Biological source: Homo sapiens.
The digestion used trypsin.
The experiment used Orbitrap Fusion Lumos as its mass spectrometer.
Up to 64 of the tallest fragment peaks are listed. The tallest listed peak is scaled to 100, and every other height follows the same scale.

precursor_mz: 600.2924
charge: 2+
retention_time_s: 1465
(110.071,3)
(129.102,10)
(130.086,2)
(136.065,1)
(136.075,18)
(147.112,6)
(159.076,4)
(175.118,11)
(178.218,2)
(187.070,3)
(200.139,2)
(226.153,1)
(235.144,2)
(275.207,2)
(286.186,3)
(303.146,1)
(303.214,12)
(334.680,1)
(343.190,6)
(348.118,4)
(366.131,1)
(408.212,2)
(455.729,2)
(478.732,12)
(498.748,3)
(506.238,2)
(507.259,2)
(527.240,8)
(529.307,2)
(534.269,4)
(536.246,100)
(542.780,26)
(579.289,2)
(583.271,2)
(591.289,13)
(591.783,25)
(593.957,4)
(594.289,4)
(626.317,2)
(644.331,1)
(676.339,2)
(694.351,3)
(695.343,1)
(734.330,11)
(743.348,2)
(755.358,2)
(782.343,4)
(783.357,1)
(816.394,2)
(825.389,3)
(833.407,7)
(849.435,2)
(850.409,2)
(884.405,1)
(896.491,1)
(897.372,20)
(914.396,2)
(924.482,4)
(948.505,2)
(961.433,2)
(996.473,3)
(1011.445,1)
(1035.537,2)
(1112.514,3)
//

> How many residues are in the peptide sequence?
9 amino acid residues.

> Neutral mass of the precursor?
It comes to 1198.570 Da, via (m/z − 1.00728) × 2.

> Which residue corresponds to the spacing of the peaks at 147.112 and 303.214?
Spacing 156.102 -> arginine (R), residue mass 156.101.

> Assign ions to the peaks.
147.112 (y1), 303.214 (y2), 694.351 (y5), 507.259 (y7^2), 542.780 (y8^2), 187.070 (b2), 506.238 (b4), 782.343 (b6), 897.372 (b7), 527.240 (b8^2), 129.102 (y1-18), 130.086 (y1-17), 286.186 (y2-17), 676.339 (y5-18), 498.748 (y7-17^2), 534.269 (y8-17^2), 159.076 (a2), 591.289 (p-18^2), 591.783 (p-17^2), 136.075 (Imm-Y)

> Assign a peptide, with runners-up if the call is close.
DAYREFDRK
Confidence: almost certain, 99%

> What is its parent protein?
Rho GTPase-activating protein 1 (ARHGAP1, Q07960), residues 142 to 150.

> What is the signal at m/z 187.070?
The ion b2 gives the peak at m/z 187.070; it corresponds to the first 2 residues (DA), charge 1+.